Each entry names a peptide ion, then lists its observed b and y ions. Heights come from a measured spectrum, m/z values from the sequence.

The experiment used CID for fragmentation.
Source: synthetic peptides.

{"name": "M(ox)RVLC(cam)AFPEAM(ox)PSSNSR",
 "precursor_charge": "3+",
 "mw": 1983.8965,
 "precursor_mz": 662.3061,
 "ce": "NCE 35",
 "mz": [202.110, 232.117, 262.151, 275.633, 304.144, 324.159, 374.186, 376.194, 397.677, 403.212, 447.720, 463.226, 496.246, 497.717, 516.296, 546.243, 550.258, 560.768, 596.286, 619.777, 647.311, 669.804, 676.327, 718.330, 747.364, 761.846, 794.346, 805.362, 841.387, 862.384, 865.383, 894.432, 905.900, 991.485, 994.426, 1091.479, 1120.528, 1191.565, 1238.547, 1338.600],
 "intensity": [1, 1, 2, 1, 1, 12, 5, 3, 6, 1, 38, 7, 7, 5, 4, 100, 6, 9, 37, 15, 86, 5, 5, 4, 17, 7, 15, 7, 4, 7, 9, 54, 6, 1, 4, 31, 4, 1, 1, 4],
 "label": ["b3++", "y4++", "y2", "y5++", "b2", "y6++", "b6++", "y3", "y7++", "b3", "b7++", "y4", "b8++", "y9++", "b4", "y10++", "y5", "b9++", "b10++", "y11++", "y6", "b11++", "b5", "b12++", "b6", "b13++", "y7", "b14++", "y15++", "b15++", "y8", "b7", "b16++", "b8", "y9", "y10", "b9", "b10", "y11", "b11"]}

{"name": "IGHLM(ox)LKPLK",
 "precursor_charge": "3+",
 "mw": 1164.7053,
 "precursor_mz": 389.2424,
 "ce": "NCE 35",
 "mz": [130.602, 147.113, 154.589, 171.113, 179.128, 211.132, 243.176, 260.197, 284.649, 308.172, 341.191, 357.250, 405.239, 421.256, 429.778, 453.765, 485.345, 498.307, 510.307, 526.818, 568.291, 598.429, 681.375, 745.464, 809.470, 858.548, 906.523],
 "intensity": [5, 6, 1, 8, 1, 2, 1, 1, 1, 11, 1, 15, 4, 4, 24, 6, 3, 40, 26, 100, 4, 2, 7, 3, 3, 2, 1],
 "label": ["y2++", "y1", "b3++", "b2", "y3++", "b4++", "y4++", "y2", "b5++", "b3", "b6++", "y3", "b7++", "b4", "y7++", "b8++", "y4", "y8++", "b9++", "y9++", "b5", "y5", "b6", "y6", "b7", "y7", "b8"]}

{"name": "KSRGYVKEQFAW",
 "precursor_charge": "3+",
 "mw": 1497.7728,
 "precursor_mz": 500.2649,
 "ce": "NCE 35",
 "mz": [205.097, 215.132, 216.134, 276.134, 346.198, 372.235, 404.703, 410.245, 423.203, 429.257, 474.767, 535.769, 538.796, 551.261, 564.280, 592.320, 612.330, 642.330, 647.849, 680.304, 685.846, 691.389, 808.399, 819.484, 907.467, 948.526, 1070.531, 1076.585, 1127.552],
 "intensity": [14, 1, 1, 4, 1, 1, 1, 1, 6, 1, 1, 1, 3, 1, 1, 1, 10, 1, 100, 1, 7, 3, 1, 1, 1, 1, 1, 1, 1],
 "label": ["y1", "b4++", "b2", "y2", "b6++", "b3", "y6++", "b7++", "y3", "b4", "b8++", "y8++", "b9++", "y4", "y9++", "b5", "b10++", "y10++", "b11++", "y5", "y11++", "b6", "y6", "b7", "y7", "b8", "y8", "b9", "y9"]}

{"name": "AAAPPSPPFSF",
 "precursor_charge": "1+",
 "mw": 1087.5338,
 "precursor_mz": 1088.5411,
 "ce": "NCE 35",
 "mz": [311.171, 400.187, 408.224, 495.256, 497.239, 592.309, 594.292, 681.324, 689.362, 778.377, 836.430, 875.430, 923.462, 946.467, 1017.504],
 "intensity": [1, 1, 1, 1, 1, 1, 32, 1, 1, 3, 3, 100, 9, 12, 1],
 "label": ["b4", "y3", "b5", "b6", "y4", "b7", "y5", "y6", "b8", "y7", "b9", "y8", "b10", "y9", "y10"]}

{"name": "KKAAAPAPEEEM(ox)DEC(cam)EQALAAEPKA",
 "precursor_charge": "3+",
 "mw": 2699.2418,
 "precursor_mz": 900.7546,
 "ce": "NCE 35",
 "mz": [257.197, 258.145, 284.184, 315.203, 328.234, 368.229, 385.724, 399.271, 432.751, 444.245, 449.753, 470.309, 497.272, 514.275, 515.282, 561.793, 567.361, 586.320, 594.290, 635.311, 638.398, 692.824, 699.404, 716.325, 735.451, 757.346, 770.441, 789.842, 837.361, 854.364, 864.494, 918.885, 965.911, 983.406, 993.536, 1001.430, 1027.542, 1031.933, 1057.972, 1067.451, 1093.491, 1115.978, 1122.579, 1129.009, 1151.496, 1187.015, 1187.573, 1193.531, 1222.533, 1242.057, 1269.614, 1286.581, 1306.104, 1316.615, 1384.641, 1431.642, 1513.684, 1578.677, 1673.715, 1707.720, 1802.757, 1836.763, 1930.816],
 "intensity": [1, 1, 1, 19, 1, 1, 1, 2, 1, 5, 1, 7, 1, 1, 9, 2, 1, 21, 1, 1, 11, 14, 13, 1, 1, 9, 13, 1, 7, 1, 4, 1, 11, 1, 6, 18, 11, 17, 33, 1, 24, 16, 5, 38, 5, 1, 12, 100, 2, 1, 1, 3, 1, 8, 1, 4, 1, 1, 1, 1, 1, 1, 1],
 "label": ["b2", "y5++", "b6++", "y3", "b3", "b8++", "y8++", "b4", "b9++", "y4", "y9++", "b5", "b10++", "y10++", "y5", "b11++", "b6", "y6", "y11++", "b12++", "b7", "b13++", "y7", "y13++", "b8", "b14++", "y8", "y14++", "b15++", "y15++", "b9", "y16++", "b17++", "y17++", "b10", "b18++", "y10", "y18++", "b19++", "y19++", "b20++", "y20++", "b11", "b21++", "y21++", "y22++", "y11", "b22++", "y23++", "b23++", "b12", "y24++", "b24++", "y12", "b13", "y13", "b14", "y14", "b15", "y15", "b16", "y16", "b17"]}

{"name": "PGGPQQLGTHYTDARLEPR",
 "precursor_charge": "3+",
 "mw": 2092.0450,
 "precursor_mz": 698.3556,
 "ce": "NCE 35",
 "mz": [201.111, 212.103, 272.172, 309.156, 371.222, 401.214, 437.214, 479.259, 487.246, 514.298, 560.791, 565.273, 568.778, 629.320, 670.399, 676.815, 678.357, 679.844, 708.355, 712.334, 735.378, 741.437, 764.897, 790.384, 828.926, 836.426, 856.464, 892.956, 911.448, 941.482, 957.511, 959.974, 969.993, 973.485, 998.503, 1120.575, 1136.548, 1237.596, 1257.633, 1352.623, 1358.681, 1415.703, 1423.660],
 "intensity": [1, 1, 23, 1, 19, 1, 2, 1, 1, 1, 2, 3, 1, 4, 6, 9, 11, 19, 17, 1, 1, 3, 23, 2, 14, 1, 1, 4, 100, 6, 1, 1, 7, 2, 11, 1, 1, 1, 2, 9, 1, 1, 1],
 "label": ["y3++", "b3", "y2", "b4", "y6++", "y3", "b5", "y8++", "b10++", "y4", "y9++", "b6", "b11++", "y10++", "y5", "b13++", "b7", "y11++", "y12++", "b14++", "b8", "y6", "y13++", "b15++", "y14++", "b9", "y7", "y15++", "b17++", "y16++", "y8", "b18++", "y17++", "b10", "y18++", "y9", "b11", "b12", "y10", "b13", "y11", "y12", "b14"]}

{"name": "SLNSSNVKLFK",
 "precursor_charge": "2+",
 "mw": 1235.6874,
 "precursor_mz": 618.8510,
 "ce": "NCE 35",
 "mz": [201.123, 294.181, 315.166, 402.198, 407.265, 418.255, 461.771, 472.264, 489.230, 518.793, 535.360, 575.335, 603.273, 634.429, 702.342, 748.472, 830.437, 835.504, 922.536, 943.521, 1036.579, 1090.589, 1149.663],
 "intensity": [6, 14, 3, 3, 17, 2, 6, 1, 1, 100, 16, 12, 2, 5, 7, 12, 2, 23, 29, 18, 37, 16, 1],
 "label": ["b2", "y2", "b3", "b4", "y3", "y7++", "y8++", "b9++", "b5", "y9++", "y4", "y10++", "b6", "y5", "b7", "y6", "b8", "y7", "y8", "b9", "y9", "b10", "y10"]}

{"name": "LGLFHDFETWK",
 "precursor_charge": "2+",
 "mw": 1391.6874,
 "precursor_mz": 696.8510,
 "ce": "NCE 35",
 "mz": [284.197, 333.192, 342.179, 413.193, 431.265, 434.240, 481.722, 530.759, 555.256, 563.282, 568.324, 611.798, 623.798, 640.309, 683.351, 710.351, 825.378, 830.420, 959.462, 962.437, 1060.510, 1109.505, 1222.589, 1246.589, 1279.611],
 "intensity": [11, 13, 1, 2, 3, 26, 47, 2, 71, 8, 26, 44, 2, 66, 24, 29, 75, 8, 29, 100, 22, 29, 2, 17, 1],
 "label": ["b3", "y2", "b6++", "y6++", "b4", "y3", "y7++", "b9++", "y8++", "y4", "b5", "y9++", "b10++", "y10++", "b6", "y5", "y6", "b7", "b8", "y7", "b9", "y8", "y9", "b10", "y10"]}

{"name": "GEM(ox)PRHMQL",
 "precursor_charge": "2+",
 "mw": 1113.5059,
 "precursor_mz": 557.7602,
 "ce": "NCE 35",
 "mz": [187.071, 260.160, 294.134, 334.107, 342.684, 362.663, 391.201, 391.211, 428.184, 431.159, 464.728, 492.213, 528.260, 529.250, 587.261, 684.361, 724.320, 781.414, 855.360, 928.449, 983.419],
 "intensity": [1, 10, 1, 3, 1, 1, 7, 7, 5, 1, 32, 100, 3, 2, 2, 1, 13, 23, 19, 1, 1],
 "label": ["b2", "y2", "b5++", "b3", "y5++", "b6++", "y3", "y6++", "b7++", "b4", "y7++", "b8++", "y4", "y8++", "b5", "y5", "b6", "y6", "b7", "y7", "b8"]}

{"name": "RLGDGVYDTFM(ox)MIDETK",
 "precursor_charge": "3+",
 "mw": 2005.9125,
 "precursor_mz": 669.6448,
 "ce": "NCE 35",
 "mz": [248.160, 270.192, 303.161, 327.214, 377.203, 381.201, 438.714, 442.199, 442.241, 489.238, 492.230, 499.262, 515.733, 562.772, 566.257, 598.331, 605.314, 623.770, 636.290, 701.810, 705.302, 736.355, 754.836, 758.352, 761.394, 783.347, 815.866, 840.860, 869.371, 876.421, 880.387, 883.390, 925.913, 930.911, 977.469, 1030.458, 1124.537, 1131.506, 1246.533, 1271.573, 1402.613, 1515.697],
 "intensity": [11, 1, 1, 5, 16, 6, 2, 20, 20, 27, 74, 9, 8, 32, 19, 52, 36, 20, 49, 30, 14, 35, 1, 88, 24, 6, 20, 30, 18, 17, 52, 52, 5, 100, 11, 20, 7, 3, 4, 1, 1, 1],
 "label": ["y2", "b2", "y5++", "b3", "y3", "b7++", "b8++", "y7++", "b4", "b9++", "y4", "b5", "y8++", "b10++", "y9++", "b6", "y5", "y10++", "b11++", "b12++", "y11++", "y6", "y12++", "b13++", "b7", "y13++", "b14++", "y14++", "y15++", "b8", "b15++", "y7", "y16++", "b16++", "b9", "y8", "b10", "y9", "y10", "b11", "b12", "b13"]}

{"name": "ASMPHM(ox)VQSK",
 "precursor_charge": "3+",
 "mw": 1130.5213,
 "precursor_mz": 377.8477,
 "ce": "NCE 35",
 "mz": [147.113, 159.076, 231.140, 234.145, 262.618, 290.117, 304.657, 362.203, 373.187, 385.670, 387.170, 421.713, 461.272, 487.233, 524.229, 530.749, 608.307, 671.264, 745.366, 770.332, 842.419],
 "intensity": [1, 17, 1, 1, 2, 1, 2, 1, 2, 1, 1, 88, 2, 100, 1, 51, 3, 1, 1, 1, 1],
 "label": ["y1", "b2", "y4++", "y2", "b5++", "b3", "y5++", "y3", "y6++", "b7++", "b4", "y7++", "y4", "y8++", "b5", "y9++", "y5", "b6", "y6", "b7", "y7"]}

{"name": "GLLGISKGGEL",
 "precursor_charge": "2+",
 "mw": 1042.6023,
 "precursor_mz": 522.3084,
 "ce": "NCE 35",
 "mz": [171.113, 261.145, 284.197, 318.166, 335.218, 341.218, 352.203, 375.187, 392.240, 437.256, 454.302, 456.761, 493.798, 503.282, 541.334, 590.314, 669.429, 703.398, 726.451, 760.420, 783.472, 873.504, 912.515],
 "intensity": [6, 1, 19, 1, 1, 19, 2, 8, 1, 71, 70, 25, 2, 19, 12, 100, 11, 21, 2, 65, 5, 13, 25],
 "label": ["b2", "y2", "b3", "y3", "b7++", "b4", "y7++", "y4", "b9++", "y9++", "b5", "b10++", "y10++", "y5", "b6", "y6", "b7", "y7", "b8", "y8", "b9", "y9", "b10"]}

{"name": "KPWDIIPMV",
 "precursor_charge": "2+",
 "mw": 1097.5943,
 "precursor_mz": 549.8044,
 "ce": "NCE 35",
 "mz": [226.155, 249.127, 264.134, 320.676, 346.180, 377.218, 412.234, 425.745, 459.264, 491.265, 527.261, 572.348, 640.345, 687.375, 753.429, 850.482, 873.454, 970.507, 981.523],
 "intensity": [2, 2, 1, 1, 81, 1, 1, 17, 4, 15, 4, 1, 4, 1, 100, 1, 1, 1, 9],
 "label": ["b2", "y2", "b4++", "b5++", "y3", "b6++", "b3", "b7++", "y4", "b8++", "b4", "y5", "b5", "y6", "b6", "b7", "y7", "y8", "b8"]}

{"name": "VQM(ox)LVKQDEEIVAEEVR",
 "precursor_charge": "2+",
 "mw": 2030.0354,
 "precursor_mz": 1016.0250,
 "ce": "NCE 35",
 "mz": [375.170, 403.230, 488.254, 532.273, 537.277, 544.276, 587.322, 594.791, 603.310, 658.820, 702.378, 715.417, 722.868, 750.392, 772.402, 814.914, 815.462, 828.944, 843.476, 879.435, 902.461, 944.505, 958.503, 966.491, 1073.547, 1087.545, 1188.574, 1216.588, 1316.633, 1329.672, 1428.740, 1444.728, 1499.777, 1543.796, 1628.820, 1656.880, 1757.863, 1803.916, 1856.931],
 "intensity": [6, 8, 9, 7, 1, 1, 13, 1, 27, 1, 25, 3, 7, 3, 6, 2, 19, 6, 9, 1, 35, 16, 17, 7, 38, 5, 45, 4, 69, 8, 14, 100, 3, 25, 5, 10, 7, 3, 4],
 "label": ["b3", "y3", "b4", "y4", "y9++", "b9++", "b5", "y10++", "y5", "y11++", "y6", "b6", "y12++", "b13++", "y13++", "b14++", "y7", "y14++", "b7", "b15++", "y15++", "y8", "b8", "y16++", "y9", "b9", "y10", "b10", "y11", "b11", "b12", "y12", "b13", "y13", "b14", "y14", "b15", "y15", "b16"]}